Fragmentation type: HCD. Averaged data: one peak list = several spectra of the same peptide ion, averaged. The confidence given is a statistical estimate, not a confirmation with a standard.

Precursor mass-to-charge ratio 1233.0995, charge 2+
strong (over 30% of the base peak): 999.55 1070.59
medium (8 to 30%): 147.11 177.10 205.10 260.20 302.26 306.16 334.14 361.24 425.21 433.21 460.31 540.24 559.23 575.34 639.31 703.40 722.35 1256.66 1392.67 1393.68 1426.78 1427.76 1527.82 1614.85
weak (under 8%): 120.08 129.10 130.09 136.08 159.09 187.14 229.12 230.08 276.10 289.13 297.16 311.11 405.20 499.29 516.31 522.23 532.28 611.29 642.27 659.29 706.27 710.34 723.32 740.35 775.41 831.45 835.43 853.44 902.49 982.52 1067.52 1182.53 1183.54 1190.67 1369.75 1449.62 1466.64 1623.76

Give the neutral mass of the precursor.
2464.184 Da, obtained as 2 × (m/z − 1.00728).

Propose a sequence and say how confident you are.
1. WFAGNM(ox)QSTGLWAPAQQDVTIK	99%

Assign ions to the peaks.
120.08 -> Imm-F; 129.10 -> y1-H2O+; 130.09 -> y1-NH3+; 147.11 -> y1+; 159.09 -> Imm-W; 260.20 -> y2+; 276.10 -> internal M(ox)Q; 297.16 -> internal PAQ; 306.16 -> a2+; 361.24 -> y3+; 405.20 -> b3+; 425.21 -> internal PAQQ; 460.31 -> y4+; 540.24 -> internal PAQQD; 559.23 -> b5-NH3+; 575.34 -> y5+; 639.31 -> internal PAQQDV; 659.29 -> b6-CH4SO+; 703.40 -> y6+; 706.27 -> b6-NH3+; 831.45 -> y7+; 902.49 -> y8+; 982.52 -> y9-NH3+; 999.55 -> y9+; 1070.59 -> y10+; 1256.66 -> y11+; 1369.75 -> y12+; 1426.78 -> y13+; 1427.76 -> y13+ iso1; 1449.62 -> b13-NH3+; 1466.64 -> b13+; 1527.82 -> y14+; 1614.85 -> y15+